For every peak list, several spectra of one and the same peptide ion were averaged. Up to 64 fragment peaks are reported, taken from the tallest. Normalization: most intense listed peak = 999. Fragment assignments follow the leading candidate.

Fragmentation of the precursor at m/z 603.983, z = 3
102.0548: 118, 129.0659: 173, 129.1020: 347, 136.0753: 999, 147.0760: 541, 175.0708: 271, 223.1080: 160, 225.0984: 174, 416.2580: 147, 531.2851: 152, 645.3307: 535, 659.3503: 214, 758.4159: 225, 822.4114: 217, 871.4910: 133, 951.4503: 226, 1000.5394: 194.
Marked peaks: 416.26 -> y3 +LQR | 531.29 -> y4 +D | 645.33 -> y5 +N | 758.42 -> y6 +L | 871.49 -> y7 +L | 1000.54 -> y8 +E | 175.07 -> b2 +SS | 147.08 -> a2 | 102.05 -> imm. E | 136.08 -> imm. Y
Best match: SSYDTKKELLNDLQR
Conf.: almost certain
Alternative assignments: n/a
PTMs: none | Monoisotopic mass: 1808.9268 Da | Bond coverage: 7 of 14 | Species: Escherichia coli | Order not shown by the fragments: Y3-K7, L13-R15

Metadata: Biological source: Escherichia coli. Tandem mass spectra were obtained by HCD.